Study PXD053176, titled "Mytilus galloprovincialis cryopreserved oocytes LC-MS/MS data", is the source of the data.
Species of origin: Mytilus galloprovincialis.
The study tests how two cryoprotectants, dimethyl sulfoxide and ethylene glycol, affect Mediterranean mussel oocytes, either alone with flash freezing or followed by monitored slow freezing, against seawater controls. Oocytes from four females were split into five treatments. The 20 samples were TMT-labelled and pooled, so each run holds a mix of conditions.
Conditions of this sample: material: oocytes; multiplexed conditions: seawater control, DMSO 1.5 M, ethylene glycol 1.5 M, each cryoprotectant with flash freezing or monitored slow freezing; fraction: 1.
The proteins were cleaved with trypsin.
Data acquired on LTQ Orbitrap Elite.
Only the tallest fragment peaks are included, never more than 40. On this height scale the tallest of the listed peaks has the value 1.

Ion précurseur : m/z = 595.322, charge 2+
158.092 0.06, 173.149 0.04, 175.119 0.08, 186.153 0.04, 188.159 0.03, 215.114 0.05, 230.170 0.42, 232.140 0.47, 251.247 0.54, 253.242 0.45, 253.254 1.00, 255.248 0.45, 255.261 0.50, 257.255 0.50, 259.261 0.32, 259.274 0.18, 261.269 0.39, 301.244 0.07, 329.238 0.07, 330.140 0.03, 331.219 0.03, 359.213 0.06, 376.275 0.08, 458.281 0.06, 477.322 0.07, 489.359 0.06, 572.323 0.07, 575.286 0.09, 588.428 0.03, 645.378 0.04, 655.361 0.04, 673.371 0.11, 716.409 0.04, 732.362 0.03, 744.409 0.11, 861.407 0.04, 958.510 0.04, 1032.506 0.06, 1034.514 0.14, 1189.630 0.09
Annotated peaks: 232.140 = y2, 230.170 = whole tag, 744.409 = b5, 673.371 = b4, 1189.630 = precursor, 175.119 = y1, 572.323 = b3, 301.244 = a1, 329.238 = b1, 458.281 = b2, 158.092 = y1-NH3, 215.114 = y2-NH3, 655.361 = b4-H2O, 861.407 = y8, 958.510 = b7, 645.378 = a4, 716.409 = a5, 732.362 = y7, 330.140 = y3-NH3
Interpretation: [TMT6plex]-VENTAVDGR, 0.99
Mods: a TMT 6/10/11-plex tag on the N-terminus; Theoretical neutral mass: 1188.6302 Da; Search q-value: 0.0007; Source protein: Pericentriolar material 1 protein (MGAL_10B075933, A0A8B6DK06); Position in protein: 260-268; Species: Mytilus galloprovincialis